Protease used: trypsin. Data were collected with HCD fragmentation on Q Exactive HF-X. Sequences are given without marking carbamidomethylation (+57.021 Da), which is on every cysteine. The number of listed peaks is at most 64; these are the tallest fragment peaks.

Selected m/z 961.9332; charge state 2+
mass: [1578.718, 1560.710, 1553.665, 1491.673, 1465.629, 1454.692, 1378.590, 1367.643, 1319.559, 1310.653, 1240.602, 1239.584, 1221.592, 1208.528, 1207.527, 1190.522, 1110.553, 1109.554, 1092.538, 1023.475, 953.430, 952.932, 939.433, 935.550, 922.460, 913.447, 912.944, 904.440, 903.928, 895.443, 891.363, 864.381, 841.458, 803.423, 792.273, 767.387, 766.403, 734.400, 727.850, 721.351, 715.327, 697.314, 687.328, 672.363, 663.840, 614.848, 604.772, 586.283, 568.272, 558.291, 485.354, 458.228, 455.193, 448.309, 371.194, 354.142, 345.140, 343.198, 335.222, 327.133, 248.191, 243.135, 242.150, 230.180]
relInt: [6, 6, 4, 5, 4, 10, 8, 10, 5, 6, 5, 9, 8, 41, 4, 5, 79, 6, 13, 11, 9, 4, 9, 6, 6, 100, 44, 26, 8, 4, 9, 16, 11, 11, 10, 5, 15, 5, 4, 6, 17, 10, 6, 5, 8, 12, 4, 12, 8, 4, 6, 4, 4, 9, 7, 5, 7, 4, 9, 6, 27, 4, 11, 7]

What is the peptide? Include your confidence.
AGLESGAEPGDGDS[+79.9663]DTTK[+4.0251]K[+4.0251], 95%

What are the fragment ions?
485.354 (y(4)), 767.387 (y(6)), 939.433 (y(8)), 1208.528 (y(11)), 604.772 (y(11)²⁺), 1465.629 (y(14)), 242.150 (b(3)), 371.194 (b(4)), 458.228 (b(5)), 586.283 (b(7)), 715.327 (b(8)), 841.458 (y(8)-H3PO4), 1110.553 (y(11)-H3PO4), 1190.522 (y(11)-H2O), 1239.584 (y(12)-H3PO4), 1319.559 (y(12)-H2O), 1367.643 (y(14)-H3PO4), 1454.692 (y(15)-H3PO4), 727.850 (y(15)-H3PO4²⁺), 568.272 (b(7)-H2O), 697.314 (b(8)-H2O), 343.198 (a(4)), 558.291 (a(7)), 687.328 (a(8)), 912.944 (parent-H3PO4²⁺), 952.932 (parent-H2O²⁺), 953.430 (parent-NH3²⁺), 243.135 (internal LE), 327.133 (internal PGDG), 335.222 (internal TTK[+4.0251]), 345.140 (internal ESGA)

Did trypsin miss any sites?
Zero missed sites.

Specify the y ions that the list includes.
y4, y6, y8, y11 and y14.